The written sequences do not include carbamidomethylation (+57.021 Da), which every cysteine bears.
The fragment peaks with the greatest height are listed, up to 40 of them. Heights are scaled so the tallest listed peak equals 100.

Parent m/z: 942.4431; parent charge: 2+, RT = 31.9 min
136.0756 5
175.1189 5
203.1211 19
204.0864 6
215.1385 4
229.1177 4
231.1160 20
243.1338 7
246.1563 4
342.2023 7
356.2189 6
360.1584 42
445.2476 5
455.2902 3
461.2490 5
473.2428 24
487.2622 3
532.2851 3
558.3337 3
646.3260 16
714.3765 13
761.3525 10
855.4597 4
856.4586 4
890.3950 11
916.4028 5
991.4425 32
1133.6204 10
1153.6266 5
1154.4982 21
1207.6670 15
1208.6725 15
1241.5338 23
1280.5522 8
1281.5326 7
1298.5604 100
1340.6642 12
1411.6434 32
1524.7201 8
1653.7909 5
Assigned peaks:
175.1189	y1 +R
246.1563	y2 +A
461.2490	y4 +SQ
532.2851	y5 +A
646.3260	y6 +N
761.3525	y7 +D
890.3950	y8 +E
991.4425	y9 +T
1154.4982	y10 +Y
1241.5338	y11 +S
1298.5604	y12 +G
1411.6434	y13 +L
1524.7201	y14 +L
231.1160	b2 +MV
360.1584	b3 +E
473.2428	b4 +L
1280.5522	y12-H2O
1281.5326	y12-NH3
203.1211	a2
445.2476	a4
215.1385	EL-CO internal
229.1177	VE internal
243.1338	EL internal
342.2023	VEL internal
356.2189	ELL internal
136.0756	immonium Y
Peptide call: MVELLGSYTEDNASQAR
Certainty: 99%
Mods: none | Elemental formula: C78H126N22O30S | Calculated monoisotopic mass: 1882.8731 Da | Error: -0.8 ppm | Explained intensity: 80% | Protein match: Eukaryotic translation initiation factor 3 subunit M (EIF3M, Q7L2H7) | Species: Homo sapiens | Observed mass: 1882.872 Da | Order taken from the database: M1-V2, S14-Q15

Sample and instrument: organism=Homo sapiens. Sample conditions: run type: fraction series; strain: Hep3B; material: cells; health: hepatocellular carcinoma; method: Q Exactive, data-dependent LC-MS/MS; fraction: fraction 6. Fragmentation type: HCD.